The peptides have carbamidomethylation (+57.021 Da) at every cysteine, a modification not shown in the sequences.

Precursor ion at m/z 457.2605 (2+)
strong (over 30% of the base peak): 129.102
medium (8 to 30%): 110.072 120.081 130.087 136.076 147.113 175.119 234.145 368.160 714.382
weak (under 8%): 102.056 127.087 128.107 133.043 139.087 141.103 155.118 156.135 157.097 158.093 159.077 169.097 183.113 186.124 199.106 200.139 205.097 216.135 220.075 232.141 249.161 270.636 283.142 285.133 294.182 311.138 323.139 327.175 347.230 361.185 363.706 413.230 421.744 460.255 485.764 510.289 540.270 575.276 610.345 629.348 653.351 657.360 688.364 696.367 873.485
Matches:
  AKGFYISK - very strong, 99%
PTMs: none
Monoisotopic mass: 912.5069 Da
Error: -0.5 ppm
Explained intensity: 75%
Protein match: Aminopeptidase N (ANPEP, P15144)
Protein positions: 2-9
Protein's organism: Homo sapiens
Neutral mass: 912.506 Da
Order not shown by the fragments: none
Ion assignments: 129.102 [y1-H2O], 136.076 [immonium Y], 368.160 [int GFY], 714.382 [y6], 234.145 [y2], 147.113 [y1], 120.081 [immonium F], 130.087 [y1-NH3], 347.230 [y3], 216.135 [y2-H2O], 183.113 [b2-NH3], 421.744 [y7^2], 200.139 [b2], 510.289 [y4], 413.230 [y7-NH3^2], 657.360 [y5], 696.367 [y6-H2O]

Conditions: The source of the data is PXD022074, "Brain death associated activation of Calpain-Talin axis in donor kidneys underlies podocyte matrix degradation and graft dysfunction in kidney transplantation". Species sampled: Homo sapiens. Recorded for this sample: run type: fraction series; material: kidney cortex biopsy, pooled; fraction: gel slice 06. enzyme=trypsin. Data were collected on Q Exactive HF.